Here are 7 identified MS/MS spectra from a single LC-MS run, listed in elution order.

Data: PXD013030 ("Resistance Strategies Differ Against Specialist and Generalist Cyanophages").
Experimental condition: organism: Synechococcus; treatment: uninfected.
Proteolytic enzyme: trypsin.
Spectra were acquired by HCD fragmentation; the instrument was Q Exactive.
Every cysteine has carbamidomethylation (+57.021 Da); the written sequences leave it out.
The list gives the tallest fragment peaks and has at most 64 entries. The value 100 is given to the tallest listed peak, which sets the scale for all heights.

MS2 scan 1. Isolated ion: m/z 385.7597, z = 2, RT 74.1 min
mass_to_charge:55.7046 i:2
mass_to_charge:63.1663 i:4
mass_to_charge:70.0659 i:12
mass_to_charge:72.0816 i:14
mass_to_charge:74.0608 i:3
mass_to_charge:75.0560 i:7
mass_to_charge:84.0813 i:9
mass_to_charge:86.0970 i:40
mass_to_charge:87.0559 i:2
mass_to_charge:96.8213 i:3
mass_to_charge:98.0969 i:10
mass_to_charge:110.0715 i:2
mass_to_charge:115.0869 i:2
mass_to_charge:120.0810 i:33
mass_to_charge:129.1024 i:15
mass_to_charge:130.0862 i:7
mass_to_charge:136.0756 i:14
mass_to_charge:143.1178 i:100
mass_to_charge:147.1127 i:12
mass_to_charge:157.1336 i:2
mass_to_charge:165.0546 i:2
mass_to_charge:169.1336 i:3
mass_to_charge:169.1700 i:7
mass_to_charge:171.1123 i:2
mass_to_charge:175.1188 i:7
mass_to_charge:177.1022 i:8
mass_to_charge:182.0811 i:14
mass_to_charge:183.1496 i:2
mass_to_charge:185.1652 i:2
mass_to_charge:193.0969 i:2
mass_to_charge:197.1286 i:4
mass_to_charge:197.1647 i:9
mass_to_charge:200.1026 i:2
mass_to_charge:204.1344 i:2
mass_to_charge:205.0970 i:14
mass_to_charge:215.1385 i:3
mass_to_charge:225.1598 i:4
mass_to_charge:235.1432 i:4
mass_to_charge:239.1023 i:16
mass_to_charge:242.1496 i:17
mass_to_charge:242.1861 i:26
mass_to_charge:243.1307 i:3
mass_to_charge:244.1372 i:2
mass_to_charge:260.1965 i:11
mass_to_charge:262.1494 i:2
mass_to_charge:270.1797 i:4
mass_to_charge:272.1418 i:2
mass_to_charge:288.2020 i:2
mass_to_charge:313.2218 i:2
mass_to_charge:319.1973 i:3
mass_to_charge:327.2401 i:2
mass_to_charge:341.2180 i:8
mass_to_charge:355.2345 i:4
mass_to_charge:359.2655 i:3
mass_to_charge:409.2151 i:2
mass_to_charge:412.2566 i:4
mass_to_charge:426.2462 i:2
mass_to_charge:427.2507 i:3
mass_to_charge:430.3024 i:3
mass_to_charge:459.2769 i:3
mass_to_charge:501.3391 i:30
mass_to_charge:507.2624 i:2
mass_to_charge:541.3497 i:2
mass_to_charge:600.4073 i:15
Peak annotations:
| m/z | ion |
|---|---|
| 147.1127 | y1 +K |
| 260.1965 | y2 +I |
| 313.2218 | b3 +KAL |
| 129.1024 | y1-H2O |
| 130.0862 | y1-NH3 |
| 242.1861 | y2-H2O |
| 70.0659 | imm P |
| 74.0608 | imm T |
| 84.0813 | imm K-NH3 |
| 86.0970 | imm L/I |
Candidate: KALTPIK
Confidence: fairly confident, 85%
Other possibilities: something unlisted, doubtful, 15%
Calculated monoisotopic mass: 769.5062 Da
Share of listed intensity explained: 25%
Cleavages seen: 3 of 6

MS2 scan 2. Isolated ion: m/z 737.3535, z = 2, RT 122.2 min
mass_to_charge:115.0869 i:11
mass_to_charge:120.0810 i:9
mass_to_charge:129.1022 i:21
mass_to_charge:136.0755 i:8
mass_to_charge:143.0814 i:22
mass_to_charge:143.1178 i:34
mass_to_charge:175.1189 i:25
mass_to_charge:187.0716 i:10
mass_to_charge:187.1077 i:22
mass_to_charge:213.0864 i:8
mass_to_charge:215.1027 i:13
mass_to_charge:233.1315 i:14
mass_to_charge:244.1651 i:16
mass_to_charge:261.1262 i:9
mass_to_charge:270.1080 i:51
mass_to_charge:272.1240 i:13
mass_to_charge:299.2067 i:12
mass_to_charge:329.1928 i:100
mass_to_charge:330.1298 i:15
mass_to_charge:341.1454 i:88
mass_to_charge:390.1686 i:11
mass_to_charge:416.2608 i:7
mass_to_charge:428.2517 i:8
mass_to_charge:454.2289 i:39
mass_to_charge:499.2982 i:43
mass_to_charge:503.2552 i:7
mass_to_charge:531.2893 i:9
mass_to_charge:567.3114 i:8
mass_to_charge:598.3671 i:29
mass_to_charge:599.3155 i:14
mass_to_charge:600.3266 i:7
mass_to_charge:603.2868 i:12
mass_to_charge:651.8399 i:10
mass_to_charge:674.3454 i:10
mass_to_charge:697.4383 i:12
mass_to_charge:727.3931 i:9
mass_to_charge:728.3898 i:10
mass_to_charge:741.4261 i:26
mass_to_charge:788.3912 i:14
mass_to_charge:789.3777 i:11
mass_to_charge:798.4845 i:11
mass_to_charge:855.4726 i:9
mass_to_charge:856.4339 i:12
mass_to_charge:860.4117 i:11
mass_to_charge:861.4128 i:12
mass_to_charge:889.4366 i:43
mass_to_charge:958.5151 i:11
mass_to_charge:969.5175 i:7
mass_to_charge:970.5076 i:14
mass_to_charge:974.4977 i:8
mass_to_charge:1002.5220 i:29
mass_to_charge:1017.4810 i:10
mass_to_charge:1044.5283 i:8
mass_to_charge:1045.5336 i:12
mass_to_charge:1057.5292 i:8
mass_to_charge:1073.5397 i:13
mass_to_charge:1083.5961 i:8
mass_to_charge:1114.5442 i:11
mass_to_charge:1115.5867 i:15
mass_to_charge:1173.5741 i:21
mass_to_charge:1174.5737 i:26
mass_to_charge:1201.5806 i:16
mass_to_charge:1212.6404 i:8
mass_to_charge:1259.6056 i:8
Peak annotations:
| m/z | ion |
|---|---|
| 175.1189 | y1 +R |
| 329.1928 | y3 +PG |
| 499.2982 | y5 +GI |
| 598.3671 | y6 +V |
| 697.4383 | y7 +V |
| 798.4845 | y8 +T |
| 958.5151 | y9 +C |
| 1073.5397 | y10 +D |
| 1259.6056 | y12 +DA |
| 215.1027 | b2 +DV |
| 330.1298 | b3 +D |
| 187.1077 | a2 |
Candidate: DVDADCTVVGIPGR
Confidence: confident, 99%
Calculated monoisotopic mass: 1472.6929 Da
Share of listed intensity explained: 27%
Cleavages seen: 10 of 13
Probably co-isolated: AAESGSDNPLDQLR (2+, m/z 736.85): b2 143.0814, b3 272.1240, y3 416.2608, y4 531.2893, y6 741.4261, y7 855.4726, y9 1057.5292, y10 1114.5442, y11 1201.5806

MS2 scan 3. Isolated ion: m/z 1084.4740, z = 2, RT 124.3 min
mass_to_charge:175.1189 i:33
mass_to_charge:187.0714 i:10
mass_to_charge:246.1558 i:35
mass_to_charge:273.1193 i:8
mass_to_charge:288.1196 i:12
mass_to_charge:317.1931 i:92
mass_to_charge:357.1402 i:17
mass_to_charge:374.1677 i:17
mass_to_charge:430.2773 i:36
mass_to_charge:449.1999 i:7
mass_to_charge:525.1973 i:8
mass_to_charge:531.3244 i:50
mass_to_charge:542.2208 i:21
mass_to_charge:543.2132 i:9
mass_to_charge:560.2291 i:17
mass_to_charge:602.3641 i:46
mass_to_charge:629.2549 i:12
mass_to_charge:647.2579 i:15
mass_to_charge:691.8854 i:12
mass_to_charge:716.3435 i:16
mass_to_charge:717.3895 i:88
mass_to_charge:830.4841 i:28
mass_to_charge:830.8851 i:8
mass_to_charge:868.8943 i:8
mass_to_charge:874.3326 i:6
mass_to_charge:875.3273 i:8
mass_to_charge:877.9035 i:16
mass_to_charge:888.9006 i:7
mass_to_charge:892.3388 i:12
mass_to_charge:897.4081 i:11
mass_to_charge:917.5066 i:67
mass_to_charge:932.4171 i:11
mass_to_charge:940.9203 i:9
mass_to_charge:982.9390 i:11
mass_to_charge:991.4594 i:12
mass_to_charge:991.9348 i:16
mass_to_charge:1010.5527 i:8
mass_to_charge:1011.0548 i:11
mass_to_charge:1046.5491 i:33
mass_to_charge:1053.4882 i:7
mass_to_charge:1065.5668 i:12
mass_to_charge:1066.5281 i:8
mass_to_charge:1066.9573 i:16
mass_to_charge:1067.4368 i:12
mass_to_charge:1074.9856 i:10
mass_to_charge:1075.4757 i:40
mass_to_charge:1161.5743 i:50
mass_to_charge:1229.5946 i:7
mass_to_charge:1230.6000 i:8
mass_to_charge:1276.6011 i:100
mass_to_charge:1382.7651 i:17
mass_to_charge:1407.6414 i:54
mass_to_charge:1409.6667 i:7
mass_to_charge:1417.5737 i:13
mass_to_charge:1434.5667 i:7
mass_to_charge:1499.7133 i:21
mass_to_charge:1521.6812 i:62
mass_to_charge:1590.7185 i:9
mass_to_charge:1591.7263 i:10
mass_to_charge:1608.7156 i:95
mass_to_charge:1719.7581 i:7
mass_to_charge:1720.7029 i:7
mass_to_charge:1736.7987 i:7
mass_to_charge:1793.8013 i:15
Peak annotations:
| m/z | ion |
|---|---|
| 175.1189 | y1 +R |
| 246.1558 | y2 +A |
| 317.1931 | y3 +A |
| 430.2773 | y4 +I |
| 531.3244 | y5 +T |
| 602.3641 | y6 +A |
| 717.3895 | y7 +D |
| 917.5066 | y9 +SI |
| 1046.5491 | y10 +E |
| 1161.5743 | y11 +D |
| 1276.6011 | y12 +D |
| 1407.6414 | y13 +M |
| 1521.6812 | y14 +N |
| 1608.7156 | y15 +S |
| 868.8943 | y16++ +Q |
| 1793.8013 | y17 +G |
| 897.4081 | y17++ |
| 940.9203 | y18++ +S |
| 187.0714 | b2 +GE |
| 288.1196 | b3 +T |
| 560.2291 | b6 +SGQ |
| 647.2579 | b7 +S |
| 892.3388 | b9 +NM |
| 1590.7185 | y15-H2O |
| 1719.7581 | y16-NH3 |
| 982.9390 | y19-NH3++ |
| 357.1402 | b4-H2O |
| 542.2208 | b6-H2O |
| 629.2549 | b7-H2O |
| 874.3326 | b9-H2O |
| 875.3273 | b9-NH3 |
| 1075.4757 | p-H2O++ |
| 273.1193 | int SGQ |
| 374.1677 | int TSGQ |
| 1591.7263 | y15-H2O M+1 |
Candidate: GETSGQSNMDDESIDATIAAR
Confidence: confident, 99%
Calculated monoisotopic mass: 2166.9335 Da
Share of listed intensity explained: 77%
Cleavages seen: 18 of 20

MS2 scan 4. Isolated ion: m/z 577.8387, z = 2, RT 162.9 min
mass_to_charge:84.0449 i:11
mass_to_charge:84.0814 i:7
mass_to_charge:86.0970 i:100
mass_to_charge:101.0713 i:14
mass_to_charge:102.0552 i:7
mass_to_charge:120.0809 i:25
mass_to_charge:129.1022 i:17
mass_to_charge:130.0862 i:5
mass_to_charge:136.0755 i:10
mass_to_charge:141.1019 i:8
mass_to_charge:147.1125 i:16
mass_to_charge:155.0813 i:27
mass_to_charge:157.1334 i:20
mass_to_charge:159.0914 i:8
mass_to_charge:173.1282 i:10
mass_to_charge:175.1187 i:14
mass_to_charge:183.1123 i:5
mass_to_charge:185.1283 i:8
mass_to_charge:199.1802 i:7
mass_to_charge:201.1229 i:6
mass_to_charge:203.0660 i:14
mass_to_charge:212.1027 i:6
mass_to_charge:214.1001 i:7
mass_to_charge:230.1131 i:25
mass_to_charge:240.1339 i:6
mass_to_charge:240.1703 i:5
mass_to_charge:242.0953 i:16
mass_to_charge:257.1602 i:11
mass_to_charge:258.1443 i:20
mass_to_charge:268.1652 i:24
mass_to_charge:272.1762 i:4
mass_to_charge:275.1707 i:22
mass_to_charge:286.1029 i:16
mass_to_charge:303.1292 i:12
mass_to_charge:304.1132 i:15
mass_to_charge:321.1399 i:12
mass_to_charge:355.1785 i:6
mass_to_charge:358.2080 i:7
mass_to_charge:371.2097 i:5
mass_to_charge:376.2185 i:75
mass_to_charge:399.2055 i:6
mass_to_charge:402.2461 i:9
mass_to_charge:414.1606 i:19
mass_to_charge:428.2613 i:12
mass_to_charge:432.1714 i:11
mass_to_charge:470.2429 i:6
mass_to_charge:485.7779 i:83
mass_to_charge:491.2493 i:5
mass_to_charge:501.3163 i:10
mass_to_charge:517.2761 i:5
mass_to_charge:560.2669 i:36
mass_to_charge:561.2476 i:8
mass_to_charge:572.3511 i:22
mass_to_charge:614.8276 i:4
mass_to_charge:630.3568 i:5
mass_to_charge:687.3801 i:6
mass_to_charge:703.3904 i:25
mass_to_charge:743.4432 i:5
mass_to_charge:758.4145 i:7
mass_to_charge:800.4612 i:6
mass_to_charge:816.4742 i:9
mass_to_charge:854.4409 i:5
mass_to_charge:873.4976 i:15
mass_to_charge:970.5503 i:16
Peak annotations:
| m/z | ion |
|---|---|
| 175.1187 | y1 +R |
| 402.2461 | y3 +VQ |
| 501.3163 | y4 +V |
| 572.3511 | y5 +A |
| 703.3904 | y6 +M |
| 816.4742 | y7 +L |
| 873.4976 | y8 +G |
| 970.5503 | y9 +P |
| 485.7779 | y9++ |
| 185.1283 | b2 +AL |
| 157.1334 | a2 |
| 268.1652 | int LPG |
| 399.2055 | int PGLM |
| 470.2429 | int PGLMA |
| 84.0449 | imm Q-NH3 |
| 86.0970 | imm L/I |
| 101.0713 | imm Q |
Candidate: ALPGLMAVVQR
Confidence: confident, 99%
Calculated monoisotopic mass: 1153.6641 Da
Share of listed intensity explained: 41%
Cleavages seen: 8 of 10

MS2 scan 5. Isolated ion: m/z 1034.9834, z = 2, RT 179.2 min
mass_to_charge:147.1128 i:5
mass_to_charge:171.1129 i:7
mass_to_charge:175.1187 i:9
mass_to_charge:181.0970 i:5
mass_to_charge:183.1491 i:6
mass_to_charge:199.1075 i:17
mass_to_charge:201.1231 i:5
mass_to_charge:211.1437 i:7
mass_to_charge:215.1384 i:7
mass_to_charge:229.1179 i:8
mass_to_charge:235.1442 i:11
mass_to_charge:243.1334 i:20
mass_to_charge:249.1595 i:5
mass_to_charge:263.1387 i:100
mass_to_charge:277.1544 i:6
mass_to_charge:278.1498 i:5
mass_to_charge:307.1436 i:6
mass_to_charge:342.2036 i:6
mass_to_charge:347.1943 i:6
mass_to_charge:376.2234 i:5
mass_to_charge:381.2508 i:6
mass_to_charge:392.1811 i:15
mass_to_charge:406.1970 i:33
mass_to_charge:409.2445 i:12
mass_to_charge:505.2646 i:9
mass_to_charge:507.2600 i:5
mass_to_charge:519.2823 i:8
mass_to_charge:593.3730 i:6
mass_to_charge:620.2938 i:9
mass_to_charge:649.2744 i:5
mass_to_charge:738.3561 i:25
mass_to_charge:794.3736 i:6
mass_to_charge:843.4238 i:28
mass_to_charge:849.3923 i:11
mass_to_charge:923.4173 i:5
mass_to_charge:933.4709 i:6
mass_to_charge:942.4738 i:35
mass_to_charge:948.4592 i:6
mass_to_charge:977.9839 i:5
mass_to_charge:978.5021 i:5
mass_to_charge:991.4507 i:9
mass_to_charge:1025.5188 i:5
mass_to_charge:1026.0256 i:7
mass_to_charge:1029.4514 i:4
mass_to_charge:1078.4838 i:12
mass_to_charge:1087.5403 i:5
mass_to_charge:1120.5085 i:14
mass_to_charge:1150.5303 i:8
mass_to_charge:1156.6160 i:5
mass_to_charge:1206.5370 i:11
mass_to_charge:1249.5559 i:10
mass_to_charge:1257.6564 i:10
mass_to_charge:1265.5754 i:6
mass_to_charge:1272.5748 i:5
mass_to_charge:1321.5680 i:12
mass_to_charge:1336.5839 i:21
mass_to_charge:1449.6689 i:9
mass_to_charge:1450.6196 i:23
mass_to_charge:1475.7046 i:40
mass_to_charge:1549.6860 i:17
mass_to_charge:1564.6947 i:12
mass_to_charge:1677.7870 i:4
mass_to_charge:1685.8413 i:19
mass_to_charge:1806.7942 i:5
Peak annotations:
| m/z | ion |
|---|---|
| 175.1187 | y1 +R |
| 649.2744 | y5 |
| 849.3923 | y7 +SL |
| 948.4592 | y8 +V |
| 1120.5085 | y10 +GD |
| 1249.5559 | y11 +E |
| 1336.5839 | y12 +S |
| 1449.6689 | y13 +L |
| 1564.6947 | y14 +D |
| 1677.7870 | y15 +I |
| 263.1387 | b2 +YV |
| 392.1811 | b3 +E |
| 505.2646 | b4 +I |
| 620.2938 | b5 +D |
| 235.1442 | a2 |
| 342.2036 | int VEI |
Candidate: YVEIDLSEGDVSLETEDR
Confidence: confident, 99%
Calculated monoisotopic mass: 2067.9484 Da
Share of listed intensity explained: 33%
Cleavages seen: 11 of 17
Probably co-isolated: LAPTPLPLDQVESAESLCK (2+, m/z 1034.53): y1 147.1128, y2 307.1436, y4 507.2600, y7 794.3736, y8 923.4173, y13 1475.7046, y15 1685.8413

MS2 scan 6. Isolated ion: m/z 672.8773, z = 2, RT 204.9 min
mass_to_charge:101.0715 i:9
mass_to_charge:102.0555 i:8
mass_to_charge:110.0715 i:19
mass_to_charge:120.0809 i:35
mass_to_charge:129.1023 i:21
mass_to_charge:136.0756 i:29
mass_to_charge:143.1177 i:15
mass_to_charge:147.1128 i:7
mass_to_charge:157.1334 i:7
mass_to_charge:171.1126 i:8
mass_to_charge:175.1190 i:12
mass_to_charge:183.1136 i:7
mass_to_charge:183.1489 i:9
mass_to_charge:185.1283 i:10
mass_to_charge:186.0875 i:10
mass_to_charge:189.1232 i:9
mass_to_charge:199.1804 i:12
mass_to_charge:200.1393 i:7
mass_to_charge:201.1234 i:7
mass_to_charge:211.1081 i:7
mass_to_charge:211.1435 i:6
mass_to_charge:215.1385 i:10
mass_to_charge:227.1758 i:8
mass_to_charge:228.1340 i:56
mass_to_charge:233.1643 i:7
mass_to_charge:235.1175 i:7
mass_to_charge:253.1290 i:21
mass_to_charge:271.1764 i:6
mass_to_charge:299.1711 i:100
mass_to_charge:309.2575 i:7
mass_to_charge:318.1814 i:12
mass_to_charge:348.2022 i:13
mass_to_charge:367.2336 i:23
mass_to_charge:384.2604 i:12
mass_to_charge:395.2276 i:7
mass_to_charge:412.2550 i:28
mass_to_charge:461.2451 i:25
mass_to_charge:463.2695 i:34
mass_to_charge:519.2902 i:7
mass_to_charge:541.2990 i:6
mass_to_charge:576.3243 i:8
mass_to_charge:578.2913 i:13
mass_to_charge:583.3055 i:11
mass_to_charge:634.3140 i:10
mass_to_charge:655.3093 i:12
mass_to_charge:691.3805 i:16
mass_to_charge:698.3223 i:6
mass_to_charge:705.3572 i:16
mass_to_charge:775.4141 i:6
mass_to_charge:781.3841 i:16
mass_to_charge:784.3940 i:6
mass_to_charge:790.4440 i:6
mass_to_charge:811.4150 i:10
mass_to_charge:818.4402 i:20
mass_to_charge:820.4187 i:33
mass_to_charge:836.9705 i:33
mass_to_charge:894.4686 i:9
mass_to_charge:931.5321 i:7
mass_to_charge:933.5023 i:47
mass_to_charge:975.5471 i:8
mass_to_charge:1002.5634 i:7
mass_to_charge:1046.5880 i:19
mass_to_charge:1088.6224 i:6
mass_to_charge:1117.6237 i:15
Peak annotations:
| m/z | ion |
|---|---|
| 253.1290 | y2 +HP |
| 463.2695 | y4 +PL |
| 578.2913 | y5 +D |
| 691.3805 | y6 +L |
| 820.4187 | y7 +E |
| 933.5023 | y8 +L |
| 1046.5880 | y9 +L |
| 1117.6237 | y10 +A |
| 228.1340 | b2 +IN |
| 299.1711 | b3 +A |
| 412.2550 | b4 +L |
| 235.1175 | y2-H2O |
| 348.2022 | y3-H2O |
| 211.1081 | b2-NH3 |
| 395.2276 | b4-NH3 |
| 200.1393 | a2 |
| 271.1764 | a3 |
| 384.2604 | a4 |
| 157.1334 | int AL-CO |
| 183.1489 | int PL-CO |
| 185.1283 | int AL |
| 186.0875 | int NA |
| 199.1804 | int LL-CO |
| 211.1435 | int PL |
| 227.1758 | int LL |
| 102.0555 | imm E |
| 110.0715 | imm H |
Candidate: INALLELDPLHP
Confidence: confident, 99%
Calculated monoisotopic mass: 1343.7449 Da
Share of listed intensity explained: 54%
Cleavages seen: 8 of 11

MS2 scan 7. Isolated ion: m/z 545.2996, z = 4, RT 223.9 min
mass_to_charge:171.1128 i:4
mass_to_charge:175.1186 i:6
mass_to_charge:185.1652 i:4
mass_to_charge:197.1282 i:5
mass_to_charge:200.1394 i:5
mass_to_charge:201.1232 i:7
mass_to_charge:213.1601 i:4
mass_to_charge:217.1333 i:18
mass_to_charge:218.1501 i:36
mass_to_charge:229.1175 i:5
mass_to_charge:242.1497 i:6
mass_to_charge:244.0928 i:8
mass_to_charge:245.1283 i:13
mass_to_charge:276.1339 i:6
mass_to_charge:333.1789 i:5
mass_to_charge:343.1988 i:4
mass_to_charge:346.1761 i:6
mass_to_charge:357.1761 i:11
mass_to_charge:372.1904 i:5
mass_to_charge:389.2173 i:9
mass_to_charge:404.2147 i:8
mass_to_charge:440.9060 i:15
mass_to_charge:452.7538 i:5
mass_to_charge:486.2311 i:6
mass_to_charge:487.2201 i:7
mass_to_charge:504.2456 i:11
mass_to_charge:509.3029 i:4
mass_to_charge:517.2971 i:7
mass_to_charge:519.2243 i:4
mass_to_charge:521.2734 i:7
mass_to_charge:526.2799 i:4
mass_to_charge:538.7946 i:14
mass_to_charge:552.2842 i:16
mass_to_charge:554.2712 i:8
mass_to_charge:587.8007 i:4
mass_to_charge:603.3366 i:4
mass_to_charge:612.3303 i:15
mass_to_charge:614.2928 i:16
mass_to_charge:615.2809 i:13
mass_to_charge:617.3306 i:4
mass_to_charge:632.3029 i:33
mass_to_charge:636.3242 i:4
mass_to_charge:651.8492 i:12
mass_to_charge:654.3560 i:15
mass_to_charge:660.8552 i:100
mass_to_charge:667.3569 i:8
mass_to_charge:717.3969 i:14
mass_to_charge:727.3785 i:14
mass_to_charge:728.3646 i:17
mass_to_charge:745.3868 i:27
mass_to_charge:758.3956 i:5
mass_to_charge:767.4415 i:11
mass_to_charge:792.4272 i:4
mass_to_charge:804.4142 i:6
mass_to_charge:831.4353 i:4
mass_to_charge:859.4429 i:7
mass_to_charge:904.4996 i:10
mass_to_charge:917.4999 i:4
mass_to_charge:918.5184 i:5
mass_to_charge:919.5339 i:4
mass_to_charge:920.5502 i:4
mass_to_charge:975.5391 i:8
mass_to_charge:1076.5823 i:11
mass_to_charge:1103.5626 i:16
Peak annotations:
| m/z | ion |
|---|---|
| 218.1501 | y2 +AK |
| 333.1789 | y3 +D |
| 404.2147 | y4 +A |
| 517.2971 | y5 +L |
| 654.3560 | y6 +H |
| 767.4415 | y7 +L |
| 904.4996 | y8 +H |
| 452.7538 | y8++ |
| 975.5391 | y9 +A |
| 1076.5823 | y10 +T |
| 538.7946 | y10++ |
| 612.3303 | y11++ +F |
| 660.8552 | y12++ +P |
| 440.9060 | y12+++ |
| 717.3969 | y13++ +L |
| 276.1339 | b2 +QF |
| 389.2173 | b3 +L |
| 504.2456 | b4 +D |
| 632.3029 | b5 +Q |
| 745.3868 | b6 +I |
| 831.4353 | b14++ |
| 200.1394 | y2-H2O |
| 201.1232 | y2-NH3 |
| 651.8492 | y12-H2O++ |
| 372.1904 | b3-NH3 |
| 486.2311 | b4-H2O |
| 487.2201 | b4-NH3 |
| 614.2928 | b5-H2O |
| 615.2809 | b5-NH3 |
| 727.3785 | b6-H2O |
| 728.3646 | b6-NH3 |
| 217.1333 | int PF-CO |
| 229.1175 | int LD |
| 242.1497 | int QI |
| 244.0928 | int DQ |
| 245.1283 | int PF |
| 346.1761 | int PFT |
| 357.1761 | int LDQ |
| 554.2712 | int PFTAH |
| 667.3569 | int PFTAHL |
Candidate: QFLDQILPFTAHLHLADAK
Confidence: confident, 99%
Calculated monoisotopic mass: 2177.1633 Da
Share of listed intensity explained: 81%
Cleavages seen: 16 of 18